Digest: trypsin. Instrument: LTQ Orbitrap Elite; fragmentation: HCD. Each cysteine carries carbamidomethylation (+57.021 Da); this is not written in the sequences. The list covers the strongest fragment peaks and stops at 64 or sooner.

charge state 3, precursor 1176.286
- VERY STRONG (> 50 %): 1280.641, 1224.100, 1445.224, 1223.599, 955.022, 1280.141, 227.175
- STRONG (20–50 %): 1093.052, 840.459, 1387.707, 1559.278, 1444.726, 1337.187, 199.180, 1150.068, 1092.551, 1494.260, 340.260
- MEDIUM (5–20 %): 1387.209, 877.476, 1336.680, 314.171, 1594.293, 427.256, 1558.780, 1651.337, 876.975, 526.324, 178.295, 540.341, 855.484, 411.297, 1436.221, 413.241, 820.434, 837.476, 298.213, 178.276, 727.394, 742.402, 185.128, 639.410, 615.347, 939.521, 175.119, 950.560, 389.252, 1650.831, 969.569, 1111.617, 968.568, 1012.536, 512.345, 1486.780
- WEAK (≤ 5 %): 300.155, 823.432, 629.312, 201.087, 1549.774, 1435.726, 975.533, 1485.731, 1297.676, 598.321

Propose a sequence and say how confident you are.
#1 LLLAEVDTLLFDCDGVLWRGETAVPGAPETLR (0.90)

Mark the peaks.
- 175.119: y1
- 185.128: internal LA
- 199.180: a2
- 201.087: internal AE
- 227.175: b2
- 298.213: internal LLA
- 300.155: internal AEV
- 314.171: internal LAE
- 340.260: b3
- 389.252: y3
- 411.297: b4
- 413.241: internal LAEV
- 427.256: internal LLAE
- 512.345: a5
- 540.341: b5
- 598.321: y5-NH3
- 615.347: y5
- 639.410: b6
- 727.394: y14++
- 820.434: y15++
- 823.432: y8-NH3
- 837.476: b8-H2O
- 840.459: y8
- 855.484: b8
- 876.975: y16++
- 877.476: y16++ iso1
- 939.521: y9
- 950.560: b9-H2O
- 955.022: y18++
- 968.568: b9
- 969.569: b9 iso1
- 1012.536: y19++
- 1092.551: y20++
- 1093.052: y20++ iso1
- 1111.617: y11
- 1150.068: y21++
- 1223.599: y22++
- 1224.100: y22++ iso1
- 1280.141: y23++
- 1280.641: y13-NH3
- 1297.676: y13
- 1336.680: y24++
- 1337.187: y24++ iso1
- 1387.209: y25++
- 1387.707: y25++ iso1
- 1435.726: y26-H2O++
- 1436.221: y26-H2O++ iso1
- 1444.726: y26++
- 1445.224: y26++ iso1
- 1485.731: y27-NH3++
- 1494.260: y27++
- 1549.774: y28-H2O++
- 1558.780: y28++
- 1559.278: y28++ iso1
- 1594.293: y29++
- 1650.831: y30++
- 1651.337: y30++ iso1

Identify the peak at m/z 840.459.
That's y8 at m/z 840.459, in other words the last 8 residues (PGAPETLR), charge 1+.

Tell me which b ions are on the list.
b2, b3, b4, b5, b6, b8 and b9.